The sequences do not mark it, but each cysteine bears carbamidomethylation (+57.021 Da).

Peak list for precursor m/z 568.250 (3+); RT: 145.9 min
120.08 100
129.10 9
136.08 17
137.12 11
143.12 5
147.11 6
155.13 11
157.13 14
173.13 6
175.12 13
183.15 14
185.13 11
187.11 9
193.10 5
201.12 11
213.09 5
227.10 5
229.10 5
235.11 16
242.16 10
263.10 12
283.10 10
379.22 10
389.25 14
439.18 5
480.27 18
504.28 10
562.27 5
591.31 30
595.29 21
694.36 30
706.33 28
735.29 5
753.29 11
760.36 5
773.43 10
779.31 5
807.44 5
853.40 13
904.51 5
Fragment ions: 175.12 (y1), 389.25 (y3), 504.28 (y4), 591.31 (y5), 706.33 (y6), 853.40 (y7), 120.08 (imm. F)
Candidates, best first:
1. FAM(ox)EPEEFDSDTLR, high, 90%
Modifications: oxidation on M3; Calculated monoisotopic mass: 1701.7192 Da; Protein match: Protein disulfide-isomerase A4 (PDIA4, P13667); Protein positions: 486-499; Protein's organism: Homo sapiens; Residues the ladder does not order: F1-E7, T12-L13

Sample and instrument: Taxon: Homo sapiens. Proteins were proteolysed with trypsin. Fragmentation type: HCD.